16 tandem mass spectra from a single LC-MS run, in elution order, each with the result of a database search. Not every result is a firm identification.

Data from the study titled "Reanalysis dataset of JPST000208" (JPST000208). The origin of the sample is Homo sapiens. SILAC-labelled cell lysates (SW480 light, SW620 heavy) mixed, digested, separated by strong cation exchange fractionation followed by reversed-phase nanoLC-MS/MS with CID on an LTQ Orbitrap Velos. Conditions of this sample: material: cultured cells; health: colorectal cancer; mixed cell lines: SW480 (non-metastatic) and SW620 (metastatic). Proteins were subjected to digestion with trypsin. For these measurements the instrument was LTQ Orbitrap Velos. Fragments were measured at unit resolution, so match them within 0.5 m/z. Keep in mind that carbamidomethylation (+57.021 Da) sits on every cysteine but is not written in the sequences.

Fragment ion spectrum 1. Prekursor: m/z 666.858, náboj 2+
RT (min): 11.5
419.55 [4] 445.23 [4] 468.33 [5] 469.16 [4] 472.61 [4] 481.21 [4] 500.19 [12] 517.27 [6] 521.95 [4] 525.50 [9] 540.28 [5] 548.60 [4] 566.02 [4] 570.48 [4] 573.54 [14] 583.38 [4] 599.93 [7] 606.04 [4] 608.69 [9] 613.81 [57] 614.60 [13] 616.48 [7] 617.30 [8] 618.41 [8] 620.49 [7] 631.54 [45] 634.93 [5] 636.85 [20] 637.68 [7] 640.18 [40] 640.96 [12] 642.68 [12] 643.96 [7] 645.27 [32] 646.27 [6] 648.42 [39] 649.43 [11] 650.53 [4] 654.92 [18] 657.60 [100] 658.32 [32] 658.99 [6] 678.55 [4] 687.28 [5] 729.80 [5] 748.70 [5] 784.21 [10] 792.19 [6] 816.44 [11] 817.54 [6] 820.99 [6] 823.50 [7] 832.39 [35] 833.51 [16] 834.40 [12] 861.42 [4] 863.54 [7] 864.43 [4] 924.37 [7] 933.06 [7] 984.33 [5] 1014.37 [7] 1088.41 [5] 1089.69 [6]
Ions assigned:
* 468.33 = y4
* 500.19 = b5-NH3
* 517.27 = b5
* 525.50 = y5
* 645.27 = b6
* 646.27 = b6 isotope
* 657.60 = precursor-H2O++
* 816.44 = y7
* 817.54 = y7 isotope
Peptide call: TSGRDKYGPPVR, probability 0.70

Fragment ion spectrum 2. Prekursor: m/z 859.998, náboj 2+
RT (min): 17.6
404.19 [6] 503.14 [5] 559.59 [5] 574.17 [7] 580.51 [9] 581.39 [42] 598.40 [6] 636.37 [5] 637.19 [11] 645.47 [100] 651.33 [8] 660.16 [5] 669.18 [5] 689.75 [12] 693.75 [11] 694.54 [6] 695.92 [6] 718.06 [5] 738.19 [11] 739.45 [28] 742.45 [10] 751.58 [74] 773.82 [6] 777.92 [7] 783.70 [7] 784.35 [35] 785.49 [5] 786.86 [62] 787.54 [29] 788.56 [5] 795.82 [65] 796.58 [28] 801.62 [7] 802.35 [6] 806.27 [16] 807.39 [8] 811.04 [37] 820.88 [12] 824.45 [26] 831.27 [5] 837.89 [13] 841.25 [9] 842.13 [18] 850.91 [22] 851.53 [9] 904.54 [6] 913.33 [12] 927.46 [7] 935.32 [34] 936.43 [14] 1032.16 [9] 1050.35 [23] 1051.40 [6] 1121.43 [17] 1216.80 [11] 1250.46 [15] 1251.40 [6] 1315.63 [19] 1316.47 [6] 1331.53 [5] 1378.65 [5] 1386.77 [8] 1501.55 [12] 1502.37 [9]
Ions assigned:
* 404.19 = y4
* 503.14 = y5
* 574.17 = y6
* 598.40 = b5
* 651.33 = b6-H2O
* 689.75 = y13++
* 693.75 = b13++
* 739.45 = y14++
* 751.58 = b14++
* 784.35 = y8
* 785.49 = y8 isotope
* 786.86 = b15++ or y15-H2O++
* 795.82 = y15++
* 806.27 = b7
* 807.39 = b7 isotope
* 850.91 = precursor-H2O++
* 913.33 = y9
* 935.32 = b8
* 936.43 = b8 isotope
* 1050.35 = y10
* 1051.40 = y10 isotope
* 1121.43 = y11
* 1250.46 = y12
* 1251.40 = y12 isotope
* 1315.63 = b12
* 1316.47 = b12 isotope
* 1378.65 = y13
* 1386.77 = b13
* 1501.55 = b14
* 1502.37 = b14 isotope
Peptide call: KIVKEAHEPLAVADAK, probability 0.99
Mods: none
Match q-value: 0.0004
From protein: Nucleolar protein 58 (NOP58, Q9Y2X3)
Taxon: Homo sapiens

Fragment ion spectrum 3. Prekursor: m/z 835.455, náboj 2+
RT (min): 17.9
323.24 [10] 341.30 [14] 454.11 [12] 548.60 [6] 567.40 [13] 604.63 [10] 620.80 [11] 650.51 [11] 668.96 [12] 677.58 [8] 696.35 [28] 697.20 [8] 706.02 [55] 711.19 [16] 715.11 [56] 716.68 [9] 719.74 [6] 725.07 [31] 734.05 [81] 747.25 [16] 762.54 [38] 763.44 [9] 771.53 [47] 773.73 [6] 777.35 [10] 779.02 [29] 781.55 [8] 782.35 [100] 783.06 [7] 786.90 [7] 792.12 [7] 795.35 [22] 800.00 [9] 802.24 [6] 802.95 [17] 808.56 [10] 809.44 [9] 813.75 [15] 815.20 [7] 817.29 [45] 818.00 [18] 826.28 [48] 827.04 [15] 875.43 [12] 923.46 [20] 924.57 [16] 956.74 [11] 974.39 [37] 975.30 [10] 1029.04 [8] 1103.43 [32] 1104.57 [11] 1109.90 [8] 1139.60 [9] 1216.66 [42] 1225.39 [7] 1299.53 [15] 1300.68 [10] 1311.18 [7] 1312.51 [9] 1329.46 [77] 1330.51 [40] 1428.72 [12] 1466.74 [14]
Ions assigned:
* 454.11 = y4
* 567.40 = y5
* 650.51 = y11++
* 696.35 = y6
* 697.20 = y6 isotope
* 715.11 = y12++
* 734.05 = b12++
* 747.25 = b6
* 762.54 = b13++
* 777.35 = y7-H2O
* 779.02 = y13++
* 795.35 = y7
* 826.28 = precursor-H2O++
* 875.43 = b7
* 923.46 = y8
* 974.39 = b8
* 975.30 = b8 isotope
* 1103.43 = b9
* 1104.57 = b9 isotope
* 1139.60 = y10
* 1216.66 = b10
* 1299.53 = y11
* 1300.68 = y11 isotope
* 1312.51 = b11-NH3
* 1329.46 = b11
* 1330.51 = b11 isotope
* 1428.72 = y12
* 1466.74 = b12
Peptide call: IKECSEKVELIHGK, probability 0.99
Mods: only the fixed ones
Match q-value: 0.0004
From protein: Cytoskeleton-associated protein 5 (CKAP5, Q14008)
Taxon: Homo sapiens

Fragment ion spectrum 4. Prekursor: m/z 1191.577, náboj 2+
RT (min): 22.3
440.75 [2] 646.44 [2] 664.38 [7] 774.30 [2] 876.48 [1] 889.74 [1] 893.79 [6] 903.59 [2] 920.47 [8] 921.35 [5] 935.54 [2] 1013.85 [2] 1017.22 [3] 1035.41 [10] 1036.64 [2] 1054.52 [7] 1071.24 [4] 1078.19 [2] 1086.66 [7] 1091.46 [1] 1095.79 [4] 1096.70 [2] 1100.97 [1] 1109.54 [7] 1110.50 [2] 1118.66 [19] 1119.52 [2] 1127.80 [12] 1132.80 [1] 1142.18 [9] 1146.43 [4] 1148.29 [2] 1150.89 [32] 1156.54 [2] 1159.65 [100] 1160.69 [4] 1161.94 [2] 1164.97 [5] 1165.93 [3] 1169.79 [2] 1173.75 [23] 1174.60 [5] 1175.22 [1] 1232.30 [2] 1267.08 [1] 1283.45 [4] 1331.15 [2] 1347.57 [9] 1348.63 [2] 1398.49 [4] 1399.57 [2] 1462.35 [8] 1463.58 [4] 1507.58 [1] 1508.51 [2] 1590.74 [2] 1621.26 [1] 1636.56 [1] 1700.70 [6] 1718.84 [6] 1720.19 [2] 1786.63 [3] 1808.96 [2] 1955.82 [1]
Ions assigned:
* 646.44 = y5-H2O
* 664.38 = y5
* 774.30 = y6-H2O
* 903.59 = y7-NH3
* 920.47 = y7
* 921.35 = y7 isotope
* 1035.41 = y8
* 1054.52 = b18++
* 1071.24 = y18++
* 1118.66 = b19++ or y19-H2O++
* 1127.80 = y19++
* 1150.89 = y9
* 1232.30 = b11
* 1347.57 = b12
* 1348.63 = b12 isotope
* 1590.74 = b14
* 1700.70 = b15-H2O
* 1718.84 = b15
Peptide call: KLGEM[Oxidation]WNNTAADDKQPYEKK, probability 0.98
Mods: oxidation on M5
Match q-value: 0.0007
From protein: High mobility group protein B1 (HMGB1, P09429)
Taxon: Homo sapiens

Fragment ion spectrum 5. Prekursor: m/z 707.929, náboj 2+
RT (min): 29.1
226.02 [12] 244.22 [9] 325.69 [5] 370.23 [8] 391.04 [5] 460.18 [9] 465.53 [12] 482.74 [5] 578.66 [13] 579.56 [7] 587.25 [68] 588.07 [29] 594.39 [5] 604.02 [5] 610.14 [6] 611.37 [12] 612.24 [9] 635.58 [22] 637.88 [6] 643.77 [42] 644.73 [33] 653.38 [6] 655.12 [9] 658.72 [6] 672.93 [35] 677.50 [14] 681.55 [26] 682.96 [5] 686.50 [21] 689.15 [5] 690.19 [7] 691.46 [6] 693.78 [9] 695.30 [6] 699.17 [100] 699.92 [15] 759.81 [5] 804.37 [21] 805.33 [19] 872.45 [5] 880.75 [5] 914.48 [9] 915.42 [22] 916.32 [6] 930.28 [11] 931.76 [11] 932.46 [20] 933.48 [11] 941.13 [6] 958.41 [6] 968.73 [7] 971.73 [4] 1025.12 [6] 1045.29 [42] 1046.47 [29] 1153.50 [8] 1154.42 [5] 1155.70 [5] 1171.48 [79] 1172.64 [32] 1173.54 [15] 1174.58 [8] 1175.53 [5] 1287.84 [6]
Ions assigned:
* 226.02 = y2-H2O
* 244.22 = y2
* 370.23 = b3
* 391.04 = y3
* 587.25 = y10++
* 594.39 = b5-NH3
* 611.37 = b5
* 643.77 = y11++
* 695.30 = b6-NH3
* 699.17 = precursor-H2O++
* 804.37 = y7
* 914.48 = y8-H2O
* 915.42 = y8-NH3
* 916.32 = y8-NH3 isotope
* 932.46 = y8
* 933.48 = y8 isotope
* 1045.29 = y9
* 1046.47 = y9 isotope
* 1153.50 = b10-H2O
* 1154.42 = b10-H2O isotope
* 1155.70 = y10-H2O
* 1171.48 = b10
* 1172.64 = b10 isotope
Peptide call: KIKLQTPNTFPK, probability 0.99
Mods: none
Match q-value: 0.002
From protein: Nucleolar and coiled-body phosphoprotein 1 (NOLC1, Q14978)
Taxon: Homo sapiens

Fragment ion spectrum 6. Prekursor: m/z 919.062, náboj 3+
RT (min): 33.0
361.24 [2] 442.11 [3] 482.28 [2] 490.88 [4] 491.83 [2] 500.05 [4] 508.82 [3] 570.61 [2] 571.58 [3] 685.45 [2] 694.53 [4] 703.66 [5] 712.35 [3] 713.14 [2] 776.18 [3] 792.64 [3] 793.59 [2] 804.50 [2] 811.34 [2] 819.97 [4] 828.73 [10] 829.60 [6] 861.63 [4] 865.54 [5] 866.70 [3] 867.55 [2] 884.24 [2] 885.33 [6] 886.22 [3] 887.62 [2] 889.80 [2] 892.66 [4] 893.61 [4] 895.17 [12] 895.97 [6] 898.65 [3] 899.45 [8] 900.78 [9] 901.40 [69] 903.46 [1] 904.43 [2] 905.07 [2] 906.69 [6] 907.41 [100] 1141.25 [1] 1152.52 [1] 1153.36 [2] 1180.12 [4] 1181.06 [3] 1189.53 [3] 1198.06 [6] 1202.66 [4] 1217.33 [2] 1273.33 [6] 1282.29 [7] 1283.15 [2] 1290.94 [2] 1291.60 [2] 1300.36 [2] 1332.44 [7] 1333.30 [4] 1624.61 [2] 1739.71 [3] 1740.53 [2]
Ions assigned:
* 508.82 = y8++
* 712.35 = y11++
* 901.40 = y7
* 1198.06 = b19++
* 1332.44 = b11
* 1333.30 = b11 isotope
* 1624.61 = b13
* 1739.71 = b14
* 1740.53 = b14 isotope
Peptide call: SQESGYYDRMDYEDDRLRDGER, probability 0.90
Mods: none
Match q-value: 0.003
From protein: Matrin-3 (MATR3, P43243)
Taxon: Homo sapiens

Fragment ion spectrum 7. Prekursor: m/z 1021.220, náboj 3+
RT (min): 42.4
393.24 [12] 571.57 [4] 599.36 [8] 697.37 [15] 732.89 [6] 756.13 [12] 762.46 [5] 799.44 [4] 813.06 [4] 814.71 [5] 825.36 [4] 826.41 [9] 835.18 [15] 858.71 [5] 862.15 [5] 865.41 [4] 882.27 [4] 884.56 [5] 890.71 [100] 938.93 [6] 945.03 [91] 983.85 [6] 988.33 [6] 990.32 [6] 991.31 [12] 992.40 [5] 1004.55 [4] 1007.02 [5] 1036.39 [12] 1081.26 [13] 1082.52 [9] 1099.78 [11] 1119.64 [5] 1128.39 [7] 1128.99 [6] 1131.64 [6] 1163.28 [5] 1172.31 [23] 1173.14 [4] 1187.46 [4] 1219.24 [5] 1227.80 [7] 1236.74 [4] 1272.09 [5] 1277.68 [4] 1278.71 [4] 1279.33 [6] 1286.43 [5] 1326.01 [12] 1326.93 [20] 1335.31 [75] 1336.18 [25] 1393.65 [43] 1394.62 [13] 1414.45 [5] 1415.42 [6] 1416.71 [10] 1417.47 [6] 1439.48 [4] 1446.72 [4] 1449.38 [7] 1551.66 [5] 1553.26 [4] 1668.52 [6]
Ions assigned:
* 393.24 = b3
* 697.37 = y13++ or b13-H2O++
* 732.89 = y14++
* 756.13 = b14++
* 799.44 = b15++
* 835.18 = b16++
* 865.41 = y8
* 882.27 = y17++
* 890.71 = y26+++
* 945.03 = y27+++
* 991.31 = b9 or b19++
* 1036.39 = y20++
* 1081.26 = y10
* 1172.31 = y23++
* 1326.01 = y26-H2O++
* 1326.93 = y26-NH3++
* 1335.31 = y26++
* 1393.65 = y13
* 1394.62 = y13 isotope
* 1416.71 = y27++
* 1551.66 = y15
Peptide call: TKYPTQSGKPPLLVSAPSKSESALSCLSK, probability 0.99
Mods: only the fixed ones
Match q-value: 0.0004
From protein: ATP-dependent RNA helicase DDX24 (DDX24, Q9GZR7)
Taxon: Homo sapiens

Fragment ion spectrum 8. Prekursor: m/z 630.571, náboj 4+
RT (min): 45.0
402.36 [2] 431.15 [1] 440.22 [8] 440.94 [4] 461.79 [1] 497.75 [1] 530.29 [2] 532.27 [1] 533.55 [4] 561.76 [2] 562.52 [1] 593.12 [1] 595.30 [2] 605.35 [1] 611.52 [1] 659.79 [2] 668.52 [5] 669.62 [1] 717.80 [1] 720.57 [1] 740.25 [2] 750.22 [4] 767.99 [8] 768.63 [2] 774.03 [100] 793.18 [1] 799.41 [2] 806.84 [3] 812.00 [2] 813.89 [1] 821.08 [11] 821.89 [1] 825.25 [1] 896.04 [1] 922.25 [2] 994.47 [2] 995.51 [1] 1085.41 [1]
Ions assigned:
* 530.29 = y4
* 533.55 = y13+++
* 668.52 = y11++
* 750.22 = y18+++
* 767.99 = y19-H2O+++ or y19-NH3+++
* 774.03 = y19+++
* 799.41 = y13++
* 806.84 = y20+++
* 821.08 = b14++
* 922.25 = b8
Peptide call: TVASRYDEYVNVKDFSDKINR, probability 0.99
Mods: none
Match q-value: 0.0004
From protein: Programmed cell death 6-interacting protein (PDCD6IP, Q8WUM4)
Taxon: Homo sapiens

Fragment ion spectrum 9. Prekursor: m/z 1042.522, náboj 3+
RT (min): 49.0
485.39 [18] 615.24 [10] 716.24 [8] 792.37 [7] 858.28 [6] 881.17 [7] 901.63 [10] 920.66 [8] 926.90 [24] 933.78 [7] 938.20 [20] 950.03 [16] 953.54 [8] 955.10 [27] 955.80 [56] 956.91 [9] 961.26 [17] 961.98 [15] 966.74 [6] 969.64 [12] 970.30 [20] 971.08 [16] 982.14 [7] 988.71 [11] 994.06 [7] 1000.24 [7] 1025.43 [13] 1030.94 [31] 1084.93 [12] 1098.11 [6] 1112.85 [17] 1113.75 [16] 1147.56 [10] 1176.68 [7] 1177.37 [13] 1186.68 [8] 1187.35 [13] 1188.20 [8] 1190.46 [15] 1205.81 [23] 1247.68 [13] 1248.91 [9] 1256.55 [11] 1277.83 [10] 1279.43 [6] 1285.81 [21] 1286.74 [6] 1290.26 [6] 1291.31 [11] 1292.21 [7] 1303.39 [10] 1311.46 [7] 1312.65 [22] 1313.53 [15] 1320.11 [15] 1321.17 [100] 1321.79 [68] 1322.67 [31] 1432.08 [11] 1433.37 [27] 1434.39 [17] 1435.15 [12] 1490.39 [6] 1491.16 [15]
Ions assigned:
* 485.39 = y4
* 615.24 = b6
* 716.24 = b7
* 901.63 = b9 or y8-H2O
* 970.30 = y16++
* 994.06 = b27+++
* 1084.93 = y18++
* 1176.68 = b21-H2O++
* 1177.37 = y20++
* 1187.35 = b12
* 1188.20 = b12 isotope
* 1205.81 = y21++
* 1256.55 = y22++
* 1285.81 = b23++
* 1320.11 = y24++
* 1321.17 = b24++
* 1432.08 = y26++
* 1490.39 = b27++
Peptide call: YVSHGATGKGNDQVRFELSCYSLAPQIK, probability 0.99
Mods: only the fixed ones
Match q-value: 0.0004
From protein: Argininosuccinate synthase (ASS1, P00966)
Taxon: Homo sapiens

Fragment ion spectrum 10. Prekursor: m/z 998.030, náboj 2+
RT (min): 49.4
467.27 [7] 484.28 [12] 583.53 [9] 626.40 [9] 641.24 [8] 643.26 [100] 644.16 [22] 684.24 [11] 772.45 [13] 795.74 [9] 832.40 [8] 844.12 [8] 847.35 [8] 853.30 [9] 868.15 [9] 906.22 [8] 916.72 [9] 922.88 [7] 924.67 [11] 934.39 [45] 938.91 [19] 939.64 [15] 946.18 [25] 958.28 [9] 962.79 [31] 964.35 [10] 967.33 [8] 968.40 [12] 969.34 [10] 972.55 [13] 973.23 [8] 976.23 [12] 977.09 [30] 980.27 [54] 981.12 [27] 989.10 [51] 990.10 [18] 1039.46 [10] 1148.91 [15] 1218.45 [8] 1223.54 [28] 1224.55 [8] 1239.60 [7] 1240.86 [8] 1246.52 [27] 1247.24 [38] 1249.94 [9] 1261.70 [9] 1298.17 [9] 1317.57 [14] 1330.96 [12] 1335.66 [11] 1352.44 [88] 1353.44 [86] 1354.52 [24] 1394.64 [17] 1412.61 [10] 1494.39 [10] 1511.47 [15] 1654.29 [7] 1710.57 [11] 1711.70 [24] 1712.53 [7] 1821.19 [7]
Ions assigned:
* 467.27 = y4-NH3
* 484.28 = y4
* 583.53 = y5
* 626.40 = b5-NH3
* 643.26 = b5
* 644.16 = b5 isotope
* 684.24 = y6
* 772.45 = b6
* 847.35 = y7
* 868.15 = b7-H2O
* 934.39 = y15++
* 967.33 = b8-H2O
* 968.40 = b8-NH3
* 989.10 = precursor-H2O++
* 1223.54 = y10
* 1224.55 = y10 isotope
* 1335.66 = y11-NH3
* 1352.44 = y11
* 1353.44 = y11 isotope
* 1394.64 = b11-H2O
* 1412.61 = b11
* 1511.47 = b12
* 1710.57 = y14
Peptide call: KRGWDENVYYTVPLVR, probability 0.99
Mods: none
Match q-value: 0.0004
From protein: Protein NipSnap homolog 1 (NIPSNAP1, Q9BPW8)
Taxon: Homo sapiens

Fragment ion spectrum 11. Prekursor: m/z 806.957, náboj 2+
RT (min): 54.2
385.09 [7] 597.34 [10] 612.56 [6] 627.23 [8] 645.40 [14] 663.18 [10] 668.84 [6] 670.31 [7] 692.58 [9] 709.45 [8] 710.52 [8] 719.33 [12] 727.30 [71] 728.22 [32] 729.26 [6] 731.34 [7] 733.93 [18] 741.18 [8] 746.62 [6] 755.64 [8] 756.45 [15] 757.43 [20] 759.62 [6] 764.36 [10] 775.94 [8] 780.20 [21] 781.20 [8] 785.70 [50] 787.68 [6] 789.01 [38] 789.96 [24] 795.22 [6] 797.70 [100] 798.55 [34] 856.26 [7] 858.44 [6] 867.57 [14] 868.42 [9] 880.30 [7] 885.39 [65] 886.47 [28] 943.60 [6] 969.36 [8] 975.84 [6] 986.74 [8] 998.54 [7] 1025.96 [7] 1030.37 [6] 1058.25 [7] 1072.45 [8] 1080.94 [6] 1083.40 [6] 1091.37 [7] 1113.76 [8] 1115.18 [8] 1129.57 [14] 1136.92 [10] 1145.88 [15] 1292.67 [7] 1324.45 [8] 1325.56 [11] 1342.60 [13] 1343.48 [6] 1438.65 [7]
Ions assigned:
* 597.34 = b6-H2O or b11++
* 670.31 = y6
* 733.93 = b14++
* 757.43 = y7
* 797.70 = precursor-H2O++
* 856.26 = b8
* 885.39 = y8
* 886.47 = y8 isotope
* 943.60 = b9
* 998.54 = y9
* 1324.45 = b12
* 1438.65 = a14
Peptide call: LMGLEALKSHIMAAK, probability 0.99
Mods: none
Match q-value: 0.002
From protein: T-complex protein 1 subunit epsilon (CCT5, P48643)
Taxon: Homo sapiens

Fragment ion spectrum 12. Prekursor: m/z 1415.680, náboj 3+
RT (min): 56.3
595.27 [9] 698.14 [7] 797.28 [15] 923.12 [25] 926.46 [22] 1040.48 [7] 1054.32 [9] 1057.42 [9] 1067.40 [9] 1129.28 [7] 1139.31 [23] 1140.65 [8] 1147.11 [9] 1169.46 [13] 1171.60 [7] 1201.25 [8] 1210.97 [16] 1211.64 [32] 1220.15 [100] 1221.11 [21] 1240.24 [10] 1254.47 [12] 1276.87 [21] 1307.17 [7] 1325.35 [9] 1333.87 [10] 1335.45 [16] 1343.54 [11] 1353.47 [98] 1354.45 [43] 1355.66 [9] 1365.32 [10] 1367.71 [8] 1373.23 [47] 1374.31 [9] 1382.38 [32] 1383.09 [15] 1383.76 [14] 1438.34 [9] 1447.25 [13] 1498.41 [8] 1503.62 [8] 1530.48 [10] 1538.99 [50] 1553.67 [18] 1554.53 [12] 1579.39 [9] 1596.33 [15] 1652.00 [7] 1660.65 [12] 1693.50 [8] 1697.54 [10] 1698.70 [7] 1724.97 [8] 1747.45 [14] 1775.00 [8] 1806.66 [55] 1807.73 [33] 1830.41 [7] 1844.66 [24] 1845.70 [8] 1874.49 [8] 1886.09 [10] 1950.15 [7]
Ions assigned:
* 698.14 = b6
* 797.28 = b7
* 923.12 = y15++
* 926.46 = b8 or y24-H2O+++
* 1040.48 = y8
* 1054.32 = b9
* 1057.42 = b19++ or y18-H2O++
* 1139.31 = y9
* 1169.46 = b10
* 1171.60 = y20++
* 1201.25 = b22++
* 1210.97 = y21-H2O++
* 1220.15 = y21++
* 1240.24 = b11
* 1254.47 = y10
* 1276.87 = y22++
* 1333.87 = y23++
* 1335.45 = b12-H2O
* 1353.47 = b12
* 1354.45 = b12 isotope
* 1382.38 = y11
* 1503.62 = y26++
* 1538.99 = y27++
* 1553.67 = b28++
* 1579.39 = b14
* 1596.33 = y28++
* 1660.65 = y29++
* 1693.50 = b15
* 1697.54 = y14
* 1698.70 = y14 isotope
* 1724.97 = y30++
* 1747.45 = b31++
* 1806.66 = b16
* 1807.73 = b16 isotope
* 1844.66 = y15
* 1845.70 = y15 isotope
* 1874.49 = y33++
* 1886.09 = b33++
* 1950.15 = b34++
Peptide call: SHCIAEVEKDAIPENLPPLTADFAEDKDVCKNYQEAK, probability 0.99
Mods: only the fixed ones
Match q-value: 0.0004
From protein: Albumin (ALB, P02769)
Taxon: Bos taurus

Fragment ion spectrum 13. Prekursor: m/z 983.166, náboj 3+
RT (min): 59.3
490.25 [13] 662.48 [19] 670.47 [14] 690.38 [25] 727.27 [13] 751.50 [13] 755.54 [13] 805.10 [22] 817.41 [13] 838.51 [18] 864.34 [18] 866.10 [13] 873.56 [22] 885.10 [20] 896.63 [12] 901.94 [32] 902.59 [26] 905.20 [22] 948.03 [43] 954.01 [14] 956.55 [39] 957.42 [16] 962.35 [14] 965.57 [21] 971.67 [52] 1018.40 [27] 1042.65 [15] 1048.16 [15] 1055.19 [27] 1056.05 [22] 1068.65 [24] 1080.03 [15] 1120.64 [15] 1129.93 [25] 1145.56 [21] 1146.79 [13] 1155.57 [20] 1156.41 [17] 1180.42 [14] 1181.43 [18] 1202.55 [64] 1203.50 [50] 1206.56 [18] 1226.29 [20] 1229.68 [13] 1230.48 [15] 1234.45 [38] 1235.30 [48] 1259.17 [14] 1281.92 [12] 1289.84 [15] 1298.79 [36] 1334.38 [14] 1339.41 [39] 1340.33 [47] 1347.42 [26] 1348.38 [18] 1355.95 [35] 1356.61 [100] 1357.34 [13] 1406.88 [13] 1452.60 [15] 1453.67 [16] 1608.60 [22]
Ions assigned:
* 490.25 = y5
* 670.47 = y13++
* 690.38 = y7
* 727.27 = y14++
* 805.10 = b16++
* 838.51 = b8
* 864.34 = b17-H2O++
* 873.56 = b17++
* 901.94 = b18++
* 902.59 = y9
* 1129.93 = b22++
* 1145.56 = y11
* 1155.57 = y23++
* 1180.42 = b12 or b23++
* 1202.55 = y12
* 1203.50 = y12 isotope
* 1206.56 = y24++
* 1229.68 = b24++
* 1234.45 = y25++
* 1298.79 = y26++
* 1339.41 = y13
* 1356.61 = y27++
* 1452.60 = y14
* 1453.67 = y14 isotope
* 1608.60 = b16
Peptide call: HVDKGTAEGAVDAMLLHGQDVITVSNGGR, probability 0.99
Mods: none
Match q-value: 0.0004
From protein: ER membrane protein complex subunit 1 (EMC1, Q8N766)
Taxon: Homo sapiens

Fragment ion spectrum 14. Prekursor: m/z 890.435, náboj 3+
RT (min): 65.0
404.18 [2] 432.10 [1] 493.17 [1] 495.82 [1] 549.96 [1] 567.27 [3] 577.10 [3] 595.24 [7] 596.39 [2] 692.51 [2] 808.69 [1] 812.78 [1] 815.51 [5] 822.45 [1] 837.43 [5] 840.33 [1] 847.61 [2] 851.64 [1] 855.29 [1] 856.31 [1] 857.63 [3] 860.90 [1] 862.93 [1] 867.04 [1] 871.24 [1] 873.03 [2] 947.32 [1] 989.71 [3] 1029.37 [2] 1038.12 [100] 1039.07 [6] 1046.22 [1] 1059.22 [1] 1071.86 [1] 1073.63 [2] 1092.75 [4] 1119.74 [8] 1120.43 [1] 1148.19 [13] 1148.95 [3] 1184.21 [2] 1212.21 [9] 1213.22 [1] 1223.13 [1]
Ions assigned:
* 595.24 = b6
* 596.39 = b6 isotope
* 857.63 = y22+++
* 1038.12 = y17++
* 1119.74 = y18++
* 1148.19 = y19++
* 1212.21 = y21++
Peptide call: VFGAGYPSLPTMTVSDWYEQHRK, probability 0.90
Mods: none
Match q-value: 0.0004
From protein: Immunoglobulin-binding protein 1 (IGBP1, P78318)
Taxon: Homo sapiens

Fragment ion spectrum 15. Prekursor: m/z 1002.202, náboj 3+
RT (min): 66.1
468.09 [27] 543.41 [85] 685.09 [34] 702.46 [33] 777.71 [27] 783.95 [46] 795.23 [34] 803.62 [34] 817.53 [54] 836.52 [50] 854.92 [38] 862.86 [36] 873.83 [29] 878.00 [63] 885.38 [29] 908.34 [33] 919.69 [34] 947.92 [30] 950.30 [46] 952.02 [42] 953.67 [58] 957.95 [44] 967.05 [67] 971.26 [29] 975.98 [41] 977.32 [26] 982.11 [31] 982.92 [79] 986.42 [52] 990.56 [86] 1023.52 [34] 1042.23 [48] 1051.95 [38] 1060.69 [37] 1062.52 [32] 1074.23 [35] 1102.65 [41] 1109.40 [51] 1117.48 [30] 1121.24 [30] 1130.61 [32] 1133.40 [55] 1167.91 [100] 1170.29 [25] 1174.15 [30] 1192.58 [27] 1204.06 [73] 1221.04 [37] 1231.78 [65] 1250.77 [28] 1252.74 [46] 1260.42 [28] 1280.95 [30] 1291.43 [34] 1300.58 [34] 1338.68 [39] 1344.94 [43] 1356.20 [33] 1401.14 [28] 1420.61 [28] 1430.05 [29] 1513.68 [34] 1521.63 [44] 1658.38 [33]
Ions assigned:
* 543.41 = y5
* 777.71 = y14++
* 885.38 = y8
* 953.67 = b27+++
* 971.26 = b9
* 982.11 = y18++
* 986.42 = y9
* 1042.23 = b10
* 1060.69 = b20++
* 1133.40 = y10
* 1167.91 = b22++
* 1170.29 = b11 or y22-H2O++
* 1231.78 = b23++
* 1338.68 = b13
* 1344.94 = b25++
* 1401.14 = b26++
* 1420.61 = b27-H2O++
* 1430.05 = b27++
Peptide call: SSLLSCVSHAKPAIADYAFTTLKPELGK, probability 0.90
Mods: only the fixed ones
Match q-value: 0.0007
From protein: GTP-binding protein 10 (GTPBP10, A4D1E9)
Taxon: Homo sapiens

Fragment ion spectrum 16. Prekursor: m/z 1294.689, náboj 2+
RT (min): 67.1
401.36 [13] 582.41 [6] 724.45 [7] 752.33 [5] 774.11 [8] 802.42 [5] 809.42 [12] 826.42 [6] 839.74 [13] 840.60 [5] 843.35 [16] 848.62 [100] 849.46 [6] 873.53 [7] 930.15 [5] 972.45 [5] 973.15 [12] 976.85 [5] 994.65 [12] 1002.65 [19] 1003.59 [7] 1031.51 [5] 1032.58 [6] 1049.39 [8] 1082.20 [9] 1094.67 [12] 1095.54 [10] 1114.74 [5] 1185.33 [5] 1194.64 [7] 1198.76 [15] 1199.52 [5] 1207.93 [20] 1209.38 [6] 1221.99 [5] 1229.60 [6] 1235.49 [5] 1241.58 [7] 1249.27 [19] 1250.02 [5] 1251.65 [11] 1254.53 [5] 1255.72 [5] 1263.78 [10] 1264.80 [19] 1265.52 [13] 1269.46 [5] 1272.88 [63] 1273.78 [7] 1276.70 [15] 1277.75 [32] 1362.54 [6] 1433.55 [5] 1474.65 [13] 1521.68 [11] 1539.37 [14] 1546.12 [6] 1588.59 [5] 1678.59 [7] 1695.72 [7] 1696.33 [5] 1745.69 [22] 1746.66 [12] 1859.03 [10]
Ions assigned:
* 401.36 = y3
* 826.42 = y7-NH3
* 843.35 = y7
* 848.62 = y14++
* 972.45 = y8
* 1032.58 = b10-NH3
* 1049.39 = b10
* 1082.20 = y19++
* 1094.67 = b20++
* 1114.74 = y10
* 1207.93 = b22++
* 1209.38 = b11
* 1251.65 = y11
* 1362.54 = y12-NH3
* 1474.65 = b13
* 1521.68 = y13-H2O
* 1695.72 = y14
* 1745.69 = b16
* 1746.66 = b16 isotope
* 1859.03 = b17
Peptide call: IAQITGPPDRCQHAAEIITDLLR, probability 0.99
Mods: only the fixed ones
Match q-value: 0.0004
From protein: Far upstream element-binding protein 1 (FUBP1, Q96AE4)
Taxon: Homo sapiens